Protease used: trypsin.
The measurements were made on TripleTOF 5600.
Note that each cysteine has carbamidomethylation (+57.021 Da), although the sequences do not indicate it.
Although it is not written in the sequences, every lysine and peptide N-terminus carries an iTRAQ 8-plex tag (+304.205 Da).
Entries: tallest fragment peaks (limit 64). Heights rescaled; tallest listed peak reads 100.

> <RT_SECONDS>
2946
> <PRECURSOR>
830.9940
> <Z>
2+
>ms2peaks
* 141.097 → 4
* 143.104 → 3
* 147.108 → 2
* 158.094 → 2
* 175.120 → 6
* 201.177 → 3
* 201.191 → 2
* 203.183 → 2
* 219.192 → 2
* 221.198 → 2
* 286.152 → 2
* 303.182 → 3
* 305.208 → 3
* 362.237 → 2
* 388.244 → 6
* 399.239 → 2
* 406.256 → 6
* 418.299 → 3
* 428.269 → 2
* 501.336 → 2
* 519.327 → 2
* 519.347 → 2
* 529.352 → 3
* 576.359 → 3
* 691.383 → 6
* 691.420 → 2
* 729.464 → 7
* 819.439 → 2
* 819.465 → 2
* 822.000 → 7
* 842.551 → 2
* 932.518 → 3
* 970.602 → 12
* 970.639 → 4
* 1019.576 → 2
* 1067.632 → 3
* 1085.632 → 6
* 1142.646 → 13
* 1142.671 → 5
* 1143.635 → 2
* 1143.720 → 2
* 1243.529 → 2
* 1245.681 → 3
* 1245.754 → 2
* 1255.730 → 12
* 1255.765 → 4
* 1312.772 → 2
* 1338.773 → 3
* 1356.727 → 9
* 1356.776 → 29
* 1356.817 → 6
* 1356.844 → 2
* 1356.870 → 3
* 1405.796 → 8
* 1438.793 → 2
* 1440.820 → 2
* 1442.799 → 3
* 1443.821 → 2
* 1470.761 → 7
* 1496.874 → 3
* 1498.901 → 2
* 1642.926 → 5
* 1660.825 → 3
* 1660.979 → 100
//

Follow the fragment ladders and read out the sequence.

A precursor at m/z 830.9940 with charge 2+ means a neutral mass of 1659.973 Da.

The y ladder begins at 19.018 (water plus a proton) and is read from the C-terminus:
y1 175.120: +156.102 = R
y ion 303.182: +128.062 = a gap that fits Q, or A + G (order open)
y ion 529.352: +226.170 = tentatively L/I + L/I
y ion 729.464: +200.112 = a gap that fits L/I + S, or T + V (order open)
y ion 842.551: +113.087 = L/I
y ion 970.602: +128.051 = Q
y ion 1085.632: +115.030 = D
y ion 1142.646: +57.014 = G
y ion 1255.730: +113.084 = L/I
Interval from the last y ion to the full peptide (MH+): 405.25 = T with the terminal +304.21

The b ladder begins at 1.007 (a proton) and is read from the N-terminus:
b1 406.256: +405.249 = T with the terminal +304.21
b2 519.347: +113.091 = L/I
b3 576.359: +57.012 = G
b4 691.383: +115.024 = D
b5 819.439: +128.056 = Q
b6 932.518: +113.079 = L/I

That gives TLGDQL[200.112][226.170][128.062]R; these steps do not settle the rest. Any L could be I.

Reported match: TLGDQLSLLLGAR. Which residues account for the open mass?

- SL: calculated 200.116, observed 200.112
- LL: calculated 226.168, observed 226.170
- GA: calculated 128.059, observed 128.062
The peptide's calculated mass is 1659.983 Da.

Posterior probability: 99%
Ion assignments: y(1)-NH3 at 158.094 | y(1) at 175.120 | y(3)-NH3 at 286.152 | y(3) at 303.182 | y(4)-NH3 at 399.239 | b(1) at 406.256 | b(2)-H2O at 501.336 | b(2) at 519.347 | y(5) at 529.352 | b(3) at 576.359 | b(4) at 691.383 | y(7) at 729.464 | b(5) at 819.439 | parent-H2O^2 at 822.000 | y(8) at 842.551 | b(6) at 932.518 | y(9) at 970.602 | b(7) at 1019.576 | y(10)-H2O at 1067.632 | y(10) at 1085.632 | y(11) at 1142.646 | b(9) at 1245.754 | y(12) at 1255.730